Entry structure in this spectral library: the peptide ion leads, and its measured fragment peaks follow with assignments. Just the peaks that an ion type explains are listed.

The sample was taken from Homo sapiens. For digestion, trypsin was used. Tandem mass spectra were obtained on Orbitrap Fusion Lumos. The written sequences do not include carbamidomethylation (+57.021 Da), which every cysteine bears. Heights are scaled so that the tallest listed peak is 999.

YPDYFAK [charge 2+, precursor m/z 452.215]
120.080 69 <F immonium>
129.102 104 <y(1)-H2O>
130.086 77 <y(1)-NH3>
136.075 999 <Y immonium>
147.112 105 <y(1)>
185.091 37 <internal PD-CO>
200.139 21 <y(2)-H2O>
201.123 20 <y(2)-NH3>
213.087 154 <internal PD>
218.149 138 <y(2)>
233.128 43 <a(2)>
251.102 35 <internal DY-CO>
261.122 18 <b(2)>
279.097 52 <internal DY>
283.143 27 <internal YF-CO>
311.138 39 <internal YF>
348.155 17 <a(3)>
365.218 115 <y(3)>
370.684 358 <y(6)^2>
376.150 213 <b(3)>
382.173 16 <internal YFA>
426.166 50 <internal DYF>
497.201 19 <internal DYFA>
523.218 73 <internal PDYF>
528.281 191 <y(4)>
594.255 52 <internal PDYFA>
643.308 279 <y(5)>
722.355 11 <y(6)-H2O>
740.360 383 <y(6)>
Probability: 99%

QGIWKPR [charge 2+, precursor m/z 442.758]
101.071 72 <a(1)>
158.092 122 <a(2)>
159.091 375 <W immonium>
168.076 255 <b(2)-H2O>
175.118 595 <y(1)>
186.088 162 <b(2)>
272.172 907 <y(2)>
293.681 165 <y(4)^2>
299.167 150 <b(3)>
400.265 534 <y(3)>
433.752 999 <parent-H2O^2>
434.249 985 <parent-NH3^2>
586.346 955 <y(4)>
699.431 243 <y(5)>
756.443 151 <y(6)>
Probability: 99%